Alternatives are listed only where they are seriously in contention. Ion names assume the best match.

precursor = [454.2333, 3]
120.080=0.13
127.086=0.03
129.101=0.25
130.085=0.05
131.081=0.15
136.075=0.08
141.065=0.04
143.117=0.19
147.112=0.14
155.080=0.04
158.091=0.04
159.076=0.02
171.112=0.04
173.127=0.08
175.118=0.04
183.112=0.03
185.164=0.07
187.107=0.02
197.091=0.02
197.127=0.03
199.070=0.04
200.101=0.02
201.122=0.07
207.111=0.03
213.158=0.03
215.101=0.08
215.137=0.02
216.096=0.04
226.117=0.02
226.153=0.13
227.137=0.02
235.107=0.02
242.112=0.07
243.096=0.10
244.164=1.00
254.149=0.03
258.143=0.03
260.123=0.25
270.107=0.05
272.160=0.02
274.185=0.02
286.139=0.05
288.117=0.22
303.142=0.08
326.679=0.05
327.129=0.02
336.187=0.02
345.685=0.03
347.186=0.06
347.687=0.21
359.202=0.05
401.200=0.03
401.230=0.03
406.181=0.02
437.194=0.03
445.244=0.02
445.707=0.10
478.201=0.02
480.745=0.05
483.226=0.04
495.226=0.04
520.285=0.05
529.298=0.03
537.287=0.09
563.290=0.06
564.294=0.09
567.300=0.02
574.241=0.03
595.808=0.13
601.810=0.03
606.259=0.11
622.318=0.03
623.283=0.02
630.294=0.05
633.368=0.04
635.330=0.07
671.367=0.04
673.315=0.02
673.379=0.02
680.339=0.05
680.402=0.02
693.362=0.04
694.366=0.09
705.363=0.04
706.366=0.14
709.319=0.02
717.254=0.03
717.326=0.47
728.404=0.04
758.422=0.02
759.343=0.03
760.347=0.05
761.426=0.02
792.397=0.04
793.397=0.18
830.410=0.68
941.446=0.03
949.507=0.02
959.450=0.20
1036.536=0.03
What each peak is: [(244.16, "y2"), (260.12, "a2"), (129.10, "y1-H2O"), (288.12, "b2"), (131.08, "a1"), (147.11, "y1"), (226.15, "y2-H2O"), (120.08, "Imm-F"), (537.29, "y9^2+"), (130.09, "y1-NH3"), (270.11, "b2-H2O"), (480.75, "y8^2+"), (483.23, "RPND internal"), (601.81, "y10^2+"), (401.23, "FRP internal"), (401.20, "b3"), (227.14, "y2-NH3"), (327.13, "PND internal"), (159.08, "b1")]
Proposed sequence: (cam)-TEISFRPNDPK
Confidence: probable, 90%
Modified residues: carbamidomethylation on the N-terminus
Formula: C59H93N17O20
Calculated mass: 1359.6783 Da
Precursor mass error: -0.2 ppm
Explained intensity: 34%
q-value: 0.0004
Protein: Sodium/potassium-transporting ATPase subunit beta-1 (ATP1B1, P05026)
Location: 86-96
Observed mass: 1359.678 Da
Stretches of unproven order: S4-D9

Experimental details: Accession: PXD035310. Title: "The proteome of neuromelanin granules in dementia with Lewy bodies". The sample under study is from Homo sapiens. For digestion, trypsin was used. Mass spectrometer Orbitrap Fusion Lumos, fragmentation HCD.